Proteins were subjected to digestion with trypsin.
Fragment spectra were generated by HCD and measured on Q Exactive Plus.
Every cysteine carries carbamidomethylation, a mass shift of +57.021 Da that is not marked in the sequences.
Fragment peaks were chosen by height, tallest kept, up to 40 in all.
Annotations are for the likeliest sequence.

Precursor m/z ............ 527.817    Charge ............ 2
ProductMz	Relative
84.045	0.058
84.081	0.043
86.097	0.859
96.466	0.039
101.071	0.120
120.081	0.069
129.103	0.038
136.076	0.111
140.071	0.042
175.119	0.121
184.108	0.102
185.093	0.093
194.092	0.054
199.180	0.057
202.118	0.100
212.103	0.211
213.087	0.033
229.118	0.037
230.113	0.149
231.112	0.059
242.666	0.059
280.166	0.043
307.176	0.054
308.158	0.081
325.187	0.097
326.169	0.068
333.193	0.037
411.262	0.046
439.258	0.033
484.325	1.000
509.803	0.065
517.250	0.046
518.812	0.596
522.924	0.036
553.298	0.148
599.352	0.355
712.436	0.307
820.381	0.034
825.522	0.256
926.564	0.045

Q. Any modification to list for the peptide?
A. None to report.

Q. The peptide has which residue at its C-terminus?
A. Arginine, symbol R.

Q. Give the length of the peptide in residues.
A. Peptide length = 9 residues.

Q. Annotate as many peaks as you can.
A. 175.119 = y1+ +R; 484.325 = y4+ +PLV; 242.666 = y4++; 599.352 = y5+ +D; 712.436 = y6+ +I; 825.522 = y7+ +I; 926.564 = y8+ +T; 230.113 = b2+ +QT; 212.103 = b2-H2O+; 213.087 = b2-NH3+; 325.187 = b3-H2O+; 326.169 = b3-NH3+; 439.258 = b4-NH3+; 553.298 = b5-H2O+; 101.071 = a1+; 202.118 = a2+; 518.812 = parent-H2O++; 229.118 = internal ID; 84.045 = Imm-Q-NH3; 86.097 = Imm-L/I

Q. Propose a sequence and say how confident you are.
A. QTIIDPLVR
Match confidence: very high, 99%

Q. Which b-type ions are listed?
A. b2.